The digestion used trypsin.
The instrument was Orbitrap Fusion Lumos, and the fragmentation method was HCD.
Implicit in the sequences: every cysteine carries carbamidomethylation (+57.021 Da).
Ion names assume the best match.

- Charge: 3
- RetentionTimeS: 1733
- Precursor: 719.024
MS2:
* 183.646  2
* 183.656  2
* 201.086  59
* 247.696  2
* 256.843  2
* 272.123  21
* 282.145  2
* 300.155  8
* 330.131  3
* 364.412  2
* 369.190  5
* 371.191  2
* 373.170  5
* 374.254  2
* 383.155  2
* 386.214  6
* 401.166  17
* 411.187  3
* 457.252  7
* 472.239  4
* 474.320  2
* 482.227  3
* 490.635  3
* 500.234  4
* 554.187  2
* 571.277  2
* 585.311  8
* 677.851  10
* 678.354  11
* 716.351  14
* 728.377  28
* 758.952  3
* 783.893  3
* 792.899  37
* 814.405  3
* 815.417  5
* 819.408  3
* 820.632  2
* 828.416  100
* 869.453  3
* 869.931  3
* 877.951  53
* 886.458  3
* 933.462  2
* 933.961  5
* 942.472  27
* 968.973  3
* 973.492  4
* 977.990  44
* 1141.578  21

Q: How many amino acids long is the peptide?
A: Its length is 21 residues.

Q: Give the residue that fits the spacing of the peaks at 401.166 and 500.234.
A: Measured gap 99.068 versus residue mass 99.068: a match to valine (V).

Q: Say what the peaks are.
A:
* 201.09 = b2
* 272.12 = b3
* 282.15 = AEV-H2O internal
* 300.16 = AEV internal
* 330.13 = EAE internal
* 369.19 = y3-NH3
* 371.19 = AEVA internal
* 373.17 = a4
* 383.16 = b4-H2O
* 386.21 = y3
* 401.17 = b4
* 457.25 = y4
* 472.24 = a5
* 482.23 = b5-H2O
* 500.23 = b5
* 571.28 = b6
* 585.31 = y5
* 677.85 = y13++
* 678.35 = y13++ isotope
* 716.35 = y6
* 728.38 = y14++
* 783.89 = y15-H2O++
* 792.90 = y15++
* 815.42 = y7
* 819.41 = y16-H2O++
* 828.42 = y16++
* 877.95 = y17++
* 886.46 = y8
* 933.46 = y18-H2O++
* 933.96 = b19++
* 942.47 = y18++
* 973.49 = y9
* 977.99 = y19++
* 1141.58 = y11

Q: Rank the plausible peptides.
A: AEAEVAETGRPASAVMQAPNR
ID confidence: high, 99%

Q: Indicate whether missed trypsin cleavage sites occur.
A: Zero.

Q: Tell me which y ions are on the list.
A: y3, y4, y5, y6, y7, y8, y9, y11, y13, y14, y15, y16, y17, y18 and y19.